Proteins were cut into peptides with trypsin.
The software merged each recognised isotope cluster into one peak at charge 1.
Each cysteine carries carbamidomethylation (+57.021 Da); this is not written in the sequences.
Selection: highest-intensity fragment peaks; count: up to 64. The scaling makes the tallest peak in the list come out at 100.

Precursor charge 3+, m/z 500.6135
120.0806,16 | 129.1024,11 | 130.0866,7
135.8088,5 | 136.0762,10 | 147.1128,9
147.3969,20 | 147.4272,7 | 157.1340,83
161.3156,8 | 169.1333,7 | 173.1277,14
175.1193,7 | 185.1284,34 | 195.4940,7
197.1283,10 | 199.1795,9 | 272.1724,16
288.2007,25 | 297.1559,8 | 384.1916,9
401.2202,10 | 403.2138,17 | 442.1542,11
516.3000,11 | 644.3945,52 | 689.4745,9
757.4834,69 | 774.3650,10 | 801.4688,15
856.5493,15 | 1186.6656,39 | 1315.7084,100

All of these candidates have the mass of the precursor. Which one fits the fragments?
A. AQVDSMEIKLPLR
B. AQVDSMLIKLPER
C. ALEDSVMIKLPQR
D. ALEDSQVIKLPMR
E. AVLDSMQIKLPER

Pick D, ALEDSQVIKLPMR.

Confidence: very strong
Interpreted peaks:
- a2, 157.1340
- y1, 175.1193
- b2, 185.1284
- y3, 403.2138
- y4, 516.3000
- y5, 644.3945
- y6, 757.4834
- y7, 856.5493
- y10, 1186.6656
- y11, 1315.7084